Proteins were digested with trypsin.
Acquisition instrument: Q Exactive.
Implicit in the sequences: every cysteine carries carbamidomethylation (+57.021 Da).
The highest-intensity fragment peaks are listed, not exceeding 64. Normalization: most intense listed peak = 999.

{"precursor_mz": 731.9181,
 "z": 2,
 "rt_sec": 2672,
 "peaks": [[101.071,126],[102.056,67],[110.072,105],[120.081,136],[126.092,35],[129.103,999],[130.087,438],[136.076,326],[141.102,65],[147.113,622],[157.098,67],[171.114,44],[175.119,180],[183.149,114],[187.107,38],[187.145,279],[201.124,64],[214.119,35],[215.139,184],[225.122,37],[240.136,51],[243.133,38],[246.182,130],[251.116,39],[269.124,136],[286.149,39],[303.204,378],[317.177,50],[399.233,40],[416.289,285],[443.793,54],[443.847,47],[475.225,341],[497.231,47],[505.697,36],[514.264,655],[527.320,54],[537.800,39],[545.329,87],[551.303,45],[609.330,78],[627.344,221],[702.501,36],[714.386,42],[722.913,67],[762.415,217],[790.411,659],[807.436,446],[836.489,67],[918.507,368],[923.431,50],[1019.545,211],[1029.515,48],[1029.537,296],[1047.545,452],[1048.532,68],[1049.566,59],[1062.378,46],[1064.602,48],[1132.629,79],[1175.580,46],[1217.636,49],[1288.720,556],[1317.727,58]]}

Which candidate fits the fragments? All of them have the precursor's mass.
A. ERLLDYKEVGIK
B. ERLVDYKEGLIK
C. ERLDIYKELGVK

Which one? C, ERLDIYKELGVK.

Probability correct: 0.95
What each peak is:
ion	m/z
y1-H2O	129.10
b6	790.41
b4	514.26
y1	147.11
b8	1047.55
y1-NH3	130.09
y3	303.20
b7	918.51
imm(Y)	136.08
b8-H2O	1029.54
y4	416.29
b5	627.34
a6	762.42
internal-EL-CO	215.14
b2-NH3	269.12
y2	246.18
y5	545.33
b10(2+)	609.33
precursor-H2O(2+)	722.91
a1	102.06
internal-GV	157.10
y7	836.49
y5-H2O	527.32
y9	1064.60
internal-LG	171.11
b3	399.23
b2	286.15
internal-EL	243.13
internal-EL-H2O	225.12